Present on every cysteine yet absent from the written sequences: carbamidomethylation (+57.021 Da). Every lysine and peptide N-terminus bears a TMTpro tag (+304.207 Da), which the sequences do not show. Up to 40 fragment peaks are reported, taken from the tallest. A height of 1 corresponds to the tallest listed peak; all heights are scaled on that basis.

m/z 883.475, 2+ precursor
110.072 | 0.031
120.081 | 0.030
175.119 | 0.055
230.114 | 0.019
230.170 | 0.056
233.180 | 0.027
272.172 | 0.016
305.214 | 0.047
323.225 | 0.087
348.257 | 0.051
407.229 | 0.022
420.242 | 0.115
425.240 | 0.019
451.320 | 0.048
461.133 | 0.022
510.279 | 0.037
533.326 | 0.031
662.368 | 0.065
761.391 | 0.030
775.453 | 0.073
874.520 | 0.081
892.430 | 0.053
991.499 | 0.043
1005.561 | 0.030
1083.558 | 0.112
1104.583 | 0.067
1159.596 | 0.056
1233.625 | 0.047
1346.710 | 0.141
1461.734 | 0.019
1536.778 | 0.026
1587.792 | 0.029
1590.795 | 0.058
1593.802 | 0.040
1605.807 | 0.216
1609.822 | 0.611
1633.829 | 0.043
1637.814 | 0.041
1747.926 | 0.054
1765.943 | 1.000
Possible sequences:
1) DIELVMSQANVSR | 0.99
Modified residues: only the fixed ones
Chemical formula: C68[13C]7H129N19[15N]2O25S
Monoisotopic mass: 1764.9365 Da
Cleavages seen: 7 of 12
Source protein: Nascent polypeptide-associated complex subunit alpha isoform X1 (NACA, A0A9F2KTL9)
Location: 1205-1217
Order not shown by the fragments: S7-S12
Assigned peaks:
y1 175.12
whole tag 305.21
b1 420.24
b2 533.33
b3 662.37
y7 761.39
b4 775.45
b5 874.52
y8 892.43
y9 991.50
b6 1005.56
y10 1104.58
y11 1233.63
y12 1346.71
prec 1765.94

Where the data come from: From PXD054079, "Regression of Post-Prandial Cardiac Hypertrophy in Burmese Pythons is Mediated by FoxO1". Source organism: Python bivittatus. Sample conditions: material: heart ventricle tissue; mixed: pooled feeding timepoints (TMT multiplex). Digest: trypsin. The experiment used Q Exactive HF-X as its mass spectrometer. The peak lists were processed by MaxQuant, which moves fragments of known charge to their 1+ m/z.